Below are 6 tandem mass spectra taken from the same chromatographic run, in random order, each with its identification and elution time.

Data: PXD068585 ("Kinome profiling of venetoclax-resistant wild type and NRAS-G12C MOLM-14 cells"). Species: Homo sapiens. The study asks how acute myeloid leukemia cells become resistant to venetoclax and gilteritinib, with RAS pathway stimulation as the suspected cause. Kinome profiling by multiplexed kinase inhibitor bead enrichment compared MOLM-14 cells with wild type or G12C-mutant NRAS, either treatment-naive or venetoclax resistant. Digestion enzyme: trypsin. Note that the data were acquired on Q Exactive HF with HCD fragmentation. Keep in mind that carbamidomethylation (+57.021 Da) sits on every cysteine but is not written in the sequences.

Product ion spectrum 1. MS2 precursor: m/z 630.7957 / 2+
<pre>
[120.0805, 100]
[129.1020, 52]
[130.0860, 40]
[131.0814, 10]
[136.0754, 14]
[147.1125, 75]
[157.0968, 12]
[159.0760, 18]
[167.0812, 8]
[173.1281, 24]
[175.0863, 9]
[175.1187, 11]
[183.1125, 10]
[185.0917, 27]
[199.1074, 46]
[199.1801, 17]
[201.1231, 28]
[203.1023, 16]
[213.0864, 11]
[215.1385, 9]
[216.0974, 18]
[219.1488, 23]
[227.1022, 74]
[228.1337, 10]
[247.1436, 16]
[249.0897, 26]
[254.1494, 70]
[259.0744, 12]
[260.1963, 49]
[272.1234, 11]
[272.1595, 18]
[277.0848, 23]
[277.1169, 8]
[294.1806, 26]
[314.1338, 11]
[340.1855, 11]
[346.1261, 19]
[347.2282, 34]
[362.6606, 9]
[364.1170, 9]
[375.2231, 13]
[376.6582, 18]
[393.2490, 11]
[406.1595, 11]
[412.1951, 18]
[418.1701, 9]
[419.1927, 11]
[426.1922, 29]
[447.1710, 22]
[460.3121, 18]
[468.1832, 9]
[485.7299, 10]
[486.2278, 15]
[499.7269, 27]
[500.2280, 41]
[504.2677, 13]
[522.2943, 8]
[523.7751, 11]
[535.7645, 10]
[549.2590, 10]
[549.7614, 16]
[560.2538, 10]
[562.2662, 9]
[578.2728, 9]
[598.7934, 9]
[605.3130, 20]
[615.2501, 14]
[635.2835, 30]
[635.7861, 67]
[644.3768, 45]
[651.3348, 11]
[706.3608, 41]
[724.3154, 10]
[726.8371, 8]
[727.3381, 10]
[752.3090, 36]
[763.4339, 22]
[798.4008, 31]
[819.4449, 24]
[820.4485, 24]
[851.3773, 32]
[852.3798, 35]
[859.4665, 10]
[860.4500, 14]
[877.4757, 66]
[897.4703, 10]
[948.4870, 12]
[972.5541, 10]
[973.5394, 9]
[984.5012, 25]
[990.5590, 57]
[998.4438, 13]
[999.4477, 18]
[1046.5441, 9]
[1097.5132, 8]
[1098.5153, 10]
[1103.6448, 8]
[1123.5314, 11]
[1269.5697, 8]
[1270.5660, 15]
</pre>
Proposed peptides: {"M(ox)ESVFEEVFK": 0.99}
What each peak is: 120.0805: imm(F), 147.1125: y1+, 129.1020: y1-H2O+, 130.0860: y1-NH3+, 798.4008: y6+, 249.0897: a2+, 294.1806: y2+, 984.5012: y8+, 277.0848: b2+, 259.0744: b2-H2O+, 213.0864: b2-CH4SO+, 651.3348: y5+, 393.2490: y3+, 897.4703: y7+, 598.7934: prec-CH4SO++, 364.1170: b3+, 522.2943: y4+
Retention time: 112.0 min

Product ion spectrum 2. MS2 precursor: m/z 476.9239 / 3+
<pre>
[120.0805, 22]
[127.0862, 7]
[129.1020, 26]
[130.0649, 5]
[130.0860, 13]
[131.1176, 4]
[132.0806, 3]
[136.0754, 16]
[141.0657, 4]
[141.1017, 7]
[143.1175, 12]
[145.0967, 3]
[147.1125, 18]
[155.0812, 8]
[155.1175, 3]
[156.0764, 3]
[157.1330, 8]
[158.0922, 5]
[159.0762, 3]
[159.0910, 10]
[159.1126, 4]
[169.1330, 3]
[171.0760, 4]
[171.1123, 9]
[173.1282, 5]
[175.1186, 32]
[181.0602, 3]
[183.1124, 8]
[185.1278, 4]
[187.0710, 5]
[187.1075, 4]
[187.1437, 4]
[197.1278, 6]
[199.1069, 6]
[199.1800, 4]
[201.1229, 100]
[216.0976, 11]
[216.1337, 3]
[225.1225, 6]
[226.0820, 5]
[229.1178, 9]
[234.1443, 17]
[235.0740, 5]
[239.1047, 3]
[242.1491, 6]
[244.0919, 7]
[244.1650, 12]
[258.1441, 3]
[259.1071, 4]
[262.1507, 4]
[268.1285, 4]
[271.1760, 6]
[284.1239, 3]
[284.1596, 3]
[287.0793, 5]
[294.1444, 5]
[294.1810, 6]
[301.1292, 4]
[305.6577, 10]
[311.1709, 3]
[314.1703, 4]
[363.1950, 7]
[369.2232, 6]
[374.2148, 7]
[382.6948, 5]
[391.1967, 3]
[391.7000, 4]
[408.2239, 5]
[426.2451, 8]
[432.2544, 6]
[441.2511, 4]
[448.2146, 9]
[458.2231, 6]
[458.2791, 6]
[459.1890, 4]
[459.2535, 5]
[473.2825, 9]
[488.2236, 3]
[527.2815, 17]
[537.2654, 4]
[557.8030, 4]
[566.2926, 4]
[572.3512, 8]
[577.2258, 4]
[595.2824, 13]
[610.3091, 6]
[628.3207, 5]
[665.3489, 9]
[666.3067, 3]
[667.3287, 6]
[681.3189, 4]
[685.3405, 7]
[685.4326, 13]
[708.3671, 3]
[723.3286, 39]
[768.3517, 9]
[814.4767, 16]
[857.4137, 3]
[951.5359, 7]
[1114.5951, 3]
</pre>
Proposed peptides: {"VSQYHELVVQAR": 0.99}
What each peak is: 175.1186: y1+, 136.0754: imm(Y), 814.4767: y7+, 685.4326: y6+, 473.2825: y4+, 665.3489: y11++, 572.3512: y5+, 951.5359: y8+, 374.2148: y3+, 158.0922: y1-NH3+, 187.1075: b2+, 557.8030: y9++, 159.1126: a2+, 857.4137: b7+, 1114.5951: y9+
Retention time: 51.6 min

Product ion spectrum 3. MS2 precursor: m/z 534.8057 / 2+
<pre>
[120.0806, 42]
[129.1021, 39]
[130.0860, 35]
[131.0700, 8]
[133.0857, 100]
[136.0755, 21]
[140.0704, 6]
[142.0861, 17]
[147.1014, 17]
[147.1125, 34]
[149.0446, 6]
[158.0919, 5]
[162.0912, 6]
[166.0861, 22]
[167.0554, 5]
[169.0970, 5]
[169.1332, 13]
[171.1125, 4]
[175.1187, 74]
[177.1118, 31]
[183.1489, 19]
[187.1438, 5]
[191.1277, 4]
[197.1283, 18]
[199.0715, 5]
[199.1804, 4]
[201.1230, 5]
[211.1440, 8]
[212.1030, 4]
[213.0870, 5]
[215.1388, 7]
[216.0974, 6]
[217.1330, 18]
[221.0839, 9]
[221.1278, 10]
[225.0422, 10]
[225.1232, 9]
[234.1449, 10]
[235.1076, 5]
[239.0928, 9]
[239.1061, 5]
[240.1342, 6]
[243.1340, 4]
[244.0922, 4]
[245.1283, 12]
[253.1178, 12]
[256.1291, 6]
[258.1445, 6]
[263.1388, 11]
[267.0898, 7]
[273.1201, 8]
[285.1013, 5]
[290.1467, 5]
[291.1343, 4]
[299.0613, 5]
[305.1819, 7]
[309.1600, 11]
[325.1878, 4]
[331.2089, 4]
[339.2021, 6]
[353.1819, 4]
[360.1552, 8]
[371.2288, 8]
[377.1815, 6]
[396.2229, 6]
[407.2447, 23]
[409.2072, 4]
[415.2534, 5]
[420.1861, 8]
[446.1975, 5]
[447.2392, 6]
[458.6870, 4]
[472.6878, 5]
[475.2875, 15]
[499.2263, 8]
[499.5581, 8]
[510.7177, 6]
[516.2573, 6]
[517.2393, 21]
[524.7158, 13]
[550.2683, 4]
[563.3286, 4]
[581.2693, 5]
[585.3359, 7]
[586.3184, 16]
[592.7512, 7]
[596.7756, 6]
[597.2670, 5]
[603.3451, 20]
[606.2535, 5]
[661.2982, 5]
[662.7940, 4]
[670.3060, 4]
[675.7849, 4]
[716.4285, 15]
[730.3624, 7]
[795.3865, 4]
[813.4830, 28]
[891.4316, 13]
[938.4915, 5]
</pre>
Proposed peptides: {"(ac)-VNPIQGLASK": 0.90}
What each peak is: 129.1021: y1-H2O+, 130.0860: y1-NH3+, 147.1125: y1+, 813.4830: y8+, 407.2447: y8++, 603.3451: y6+, 142.0861: b1+, 586.3184: y6-NH3+, 475.2875: y5+, 716.4285: y7+, 234.1449: y2+, 585.3359: y6-H2O+, 305.1819: y3+, 256.1291: b2+, 339.2021: int PIQ, 396.2229: int PIQG, 353.1819: b3+, 325.1878: a3+
Retention time: 103.5 min

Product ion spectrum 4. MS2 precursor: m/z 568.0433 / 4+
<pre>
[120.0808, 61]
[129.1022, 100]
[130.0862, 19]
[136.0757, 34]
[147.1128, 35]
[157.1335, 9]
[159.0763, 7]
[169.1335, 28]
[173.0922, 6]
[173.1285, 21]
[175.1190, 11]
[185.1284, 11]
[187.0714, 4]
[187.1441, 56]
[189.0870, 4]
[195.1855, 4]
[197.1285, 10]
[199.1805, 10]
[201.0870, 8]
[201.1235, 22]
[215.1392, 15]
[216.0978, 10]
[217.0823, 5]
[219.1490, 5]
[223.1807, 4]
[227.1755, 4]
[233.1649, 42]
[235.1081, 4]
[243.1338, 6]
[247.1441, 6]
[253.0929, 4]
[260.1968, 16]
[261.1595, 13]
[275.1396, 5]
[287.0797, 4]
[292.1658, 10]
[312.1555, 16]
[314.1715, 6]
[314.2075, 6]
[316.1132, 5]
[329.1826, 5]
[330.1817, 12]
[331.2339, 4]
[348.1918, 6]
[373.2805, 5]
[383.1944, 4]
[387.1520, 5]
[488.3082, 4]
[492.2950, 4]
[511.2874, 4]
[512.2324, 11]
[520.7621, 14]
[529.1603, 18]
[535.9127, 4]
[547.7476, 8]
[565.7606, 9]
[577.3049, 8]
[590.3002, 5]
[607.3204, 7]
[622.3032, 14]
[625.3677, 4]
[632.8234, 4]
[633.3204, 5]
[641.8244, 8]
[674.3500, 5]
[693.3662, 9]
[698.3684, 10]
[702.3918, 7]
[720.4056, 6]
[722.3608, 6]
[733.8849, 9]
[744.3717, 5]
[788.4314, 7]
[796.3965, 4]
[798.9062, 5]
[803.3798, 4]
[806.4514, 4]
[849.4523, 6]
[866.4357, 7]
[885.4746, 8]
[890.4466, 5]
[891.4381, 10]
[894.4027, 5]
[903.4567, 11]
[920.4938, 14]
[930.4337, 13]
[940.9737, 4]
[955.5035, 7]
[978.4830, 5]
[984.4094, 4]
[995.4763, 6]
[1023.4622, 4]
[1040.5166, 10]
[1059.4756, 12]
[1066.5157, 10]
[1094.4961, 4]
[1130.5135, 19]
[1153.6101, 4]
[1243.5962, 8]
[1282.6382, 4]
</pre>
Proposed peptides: {"YKPVDAEALELHDYHDIIK": 0.99}
What each peak is: 129.1022: y1-H2O+, 187.1441: y3++, 147.1128: y1+, 136.0757: imm(Y), 130.0862: y1-NH3+, 260.1968: y2+, 312.1555: int PVD, 520.7621: y8++, 512.2324: int PVDAE, 903.4567: y7+, 698.3684: y11++, 292.1658: b2+, 1040.5166: y8+, 733.8849: y12++, 641.8244: y10++, 577.3049: y9++, 788.4314: y6+, 314.1715: int EAL, 275.1396: b2-NH3+, 373.2805: y3+, 633.3204: y10-H2O++ iso1, 674.3500: b6+, 387.1520: int DAEA, 316.1132: int DAE, 383.1944: int PVDA, 488.3082: y4+, 1282.6382: y10+, 1153.6101: y9+, 632.8234: y10-H2O++, 625.3677: y5+, 940.9737: y16++
Retention time: 92.6 min

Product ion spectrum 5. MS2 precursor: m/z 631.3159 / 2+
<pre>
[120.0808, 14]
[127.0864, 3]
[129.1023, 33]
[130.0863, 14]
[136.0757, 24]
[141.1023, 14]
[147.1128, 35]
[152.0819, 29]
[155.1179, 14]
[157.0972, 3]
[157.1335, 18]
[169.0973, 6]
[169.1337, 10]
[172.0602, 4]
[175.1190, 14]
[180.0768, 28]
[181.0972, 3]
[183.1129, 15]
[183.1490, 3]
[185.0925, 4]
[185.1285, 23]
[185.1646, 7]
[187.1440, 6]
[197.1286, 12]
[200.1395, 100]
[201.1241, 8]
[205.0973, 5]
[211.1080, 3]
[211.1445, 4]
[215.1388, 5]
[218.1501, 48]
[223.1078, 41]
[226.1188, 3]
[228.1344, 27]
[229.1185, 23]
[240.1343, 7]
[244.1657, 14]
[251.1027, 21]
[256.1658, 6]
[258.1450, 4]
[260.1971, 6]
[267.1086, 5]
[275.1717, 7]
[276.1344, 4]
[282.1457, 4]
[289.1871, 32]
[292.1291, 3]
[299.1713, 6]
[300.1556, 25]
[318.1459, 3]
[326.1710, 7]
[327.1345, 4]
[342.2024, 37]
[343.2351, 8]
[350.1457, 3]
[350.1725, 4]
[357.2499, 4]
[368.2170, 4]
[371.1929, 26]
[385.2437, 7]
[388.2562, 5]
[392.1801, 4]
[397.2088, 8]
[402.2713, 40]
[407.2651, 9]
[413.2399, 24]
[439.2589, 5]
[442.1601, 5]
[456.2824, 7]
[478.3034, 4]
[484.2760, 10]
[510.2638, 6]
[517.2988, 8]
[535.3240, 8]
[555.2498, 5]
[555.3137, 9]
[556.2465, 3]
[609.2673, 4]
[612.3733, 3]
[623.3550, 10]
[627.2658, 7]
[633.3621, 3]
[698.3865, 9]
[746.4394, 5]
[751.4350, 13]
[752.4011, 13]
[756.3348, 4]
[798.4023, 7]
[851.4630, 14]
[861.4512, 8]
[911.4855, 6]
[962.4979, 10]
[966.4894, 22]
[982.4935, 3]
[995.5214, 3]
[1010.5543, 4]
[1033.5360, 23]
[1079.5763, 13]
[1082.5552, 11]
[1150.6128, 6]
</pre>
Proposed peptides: {"(ac)-HSTLDFMLGAK": 0.90}
What each peak is: 200.1395: y2-H2O+, 218.1501: y2+, 147.1128: y1+, 129.1023: y1-H2O+, 152.0819: a1+, 180.0768: b1+, 130.0863: y1-NH3+, 120.0808: imm(F), 1082.5552: y10+, 201.1241: y2-NH3+, 275.1717: y3+, 267.1086: b2+, 388.2562: y4+, 258.1450: y3-NH3+, 350.1457: b3-H2O+, 995.5214: y9+
Retention time: 108.3 min

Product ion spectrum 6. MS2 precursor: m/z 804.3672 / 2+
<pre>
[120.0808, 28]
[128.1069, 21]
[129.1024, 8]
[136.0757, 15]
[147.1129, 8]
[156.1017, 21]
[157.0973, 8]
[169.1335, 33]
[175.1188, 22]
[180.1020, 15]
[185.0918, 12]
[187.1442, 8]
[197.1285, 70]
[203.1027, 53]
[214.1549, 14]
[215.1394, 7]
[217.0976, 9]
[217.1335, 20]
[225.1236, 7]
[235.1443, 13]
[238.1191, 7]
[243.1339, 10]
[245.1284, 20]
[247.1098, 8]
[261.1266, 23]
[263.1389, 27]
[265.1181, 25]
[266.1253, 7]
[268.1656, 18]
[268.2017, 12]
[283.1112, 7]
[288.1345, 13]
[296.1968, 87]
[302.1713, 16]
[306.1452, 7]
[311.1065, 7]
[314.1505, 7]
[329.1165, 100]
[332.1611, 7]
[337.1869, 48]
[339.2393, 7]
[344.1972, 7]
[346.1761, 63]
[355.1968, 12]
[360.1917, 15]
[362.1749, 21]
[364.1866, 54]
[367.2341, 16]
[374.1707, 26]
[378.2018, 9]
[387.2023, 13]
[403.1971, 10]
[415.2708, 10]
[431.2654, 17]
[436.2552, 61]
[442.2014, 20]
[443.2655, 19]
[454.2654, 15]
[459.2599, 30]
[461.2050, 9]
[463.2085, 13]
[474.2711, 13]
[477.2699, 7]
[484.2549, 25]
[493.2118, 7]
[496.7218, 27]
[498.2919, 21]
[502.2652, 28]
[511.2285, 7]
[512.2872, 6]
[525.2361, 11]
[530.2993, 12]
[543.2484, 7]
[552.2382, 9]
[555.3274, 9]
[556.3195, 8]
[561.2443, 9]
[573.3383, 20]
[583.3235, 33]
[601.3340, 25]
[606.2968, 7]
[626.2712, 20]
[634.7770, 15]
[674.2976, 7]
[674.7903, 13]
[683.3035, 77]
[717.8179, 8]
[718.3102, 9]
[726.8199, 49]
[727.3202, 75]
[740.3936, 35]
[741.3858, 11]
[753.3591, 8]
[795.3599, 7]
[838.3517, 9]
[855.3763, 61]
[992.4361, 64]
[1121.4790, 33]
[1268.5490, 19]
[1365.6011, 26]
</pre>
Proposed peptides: {"(ac)-ISPFEHQTYCQR": 0.85, "another sequence or form": 0.15}
What each peak is: 683.3035: y10++, 727.3202: y5+, 992.4361: y7+, 855.3763: y6+, 726.8199: y11++, 1121.4790: y8+, 120.0808: imm(F), 496.7218: y7++, 1365.6011: y10+, 374.1707: int PFE, 175.1188: y1+, 156.1017: b1+, 128.1069: a1+, 626.2712: y4+, 1268.5490: y9+, 136.0757: imm(Y), 634.7770: y9++, 674.7903: y10-NH3++, 463.2085: y3+, 243.1339: b2+, 461.2050: int SPFE, 561.2443: y8++, 552.2382: y8-H2O++, 718.3102: y11-NH3++, 838.3517: y6-NH3+, 717.8179: y11-H2O++, 753.3591: b6+, 795.3599: prec-H2O++, 225.1236: b2-H2O+, 674.2976: y10-H2O++, 215.1394: a2+, 314.1505: int SPF-H2O, 332.1611: int SPF, 511.2285: int PFEH
Retention time: 84.3 min